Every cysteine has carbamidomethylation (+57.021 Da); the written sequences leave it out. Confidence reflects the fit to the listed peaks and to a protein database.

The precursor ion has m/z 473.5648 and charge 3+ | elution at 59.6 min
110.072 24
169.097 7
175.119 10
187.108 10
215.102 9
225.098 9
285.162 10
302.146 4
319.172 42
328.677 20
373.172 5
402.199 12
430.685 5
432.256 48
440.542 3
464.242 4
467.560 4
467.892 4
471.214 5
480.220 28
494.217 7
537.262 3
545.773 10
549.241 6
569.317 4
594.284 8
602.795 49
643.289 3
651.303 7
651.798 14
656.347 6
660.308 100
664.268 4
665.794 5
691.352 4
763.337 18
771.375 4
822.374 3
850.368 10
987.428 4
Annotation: 110.072 = immonium H, 175.119 = y(1), 187.108 = a(2), 215.102 = b(2), 225.098 = SH internal, 285.162 = y(5)++, 302.146 = y(3)-NH3, 319.172 = y(3), 328.677 = y(6)++, 402.199 = y(10)+++, 432.256 = y(4), 440.542 = y(11)+++, 464.242 = y(8)++, 467.560 = precursor-H2O+++, 467.892 = precursor-NH3+++, 494.217 = b(8)++, 537.262 = y(9)-NH3++, 545.773 = y(9)++, 549.241 = DNYR internal, 569.317 = y(5), 594.284 = y(10)-NH3++, 602.795 = y(10)++, 651.303 = y(11)-H2O++, 651.798 = y(11)-NH3++, 656.347 = y(6), 660.308 = y(11)++, 763.337 = b(6), 771.375 = y(7), 822.374 = a(7), 850.368 = b(7), 987.428 = b(8)
Rank 1: VDNYRDSHLGSR
Confidence: 0.99
Could also be: none
Mods: none; Share of listed intensity explained: 88%; Bonds covered: 10 of 11; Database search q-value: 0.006

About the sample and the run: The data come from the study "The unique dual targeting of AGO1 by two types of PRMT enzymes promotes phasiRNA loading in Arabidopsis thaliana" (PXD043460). Sample origin: Arabidopsis thaliana. Experimental condition: extract: in-gel trypsin digest. Protein digestion was performed with trypsin. Measurements were performed with Q Exactive as the instrument.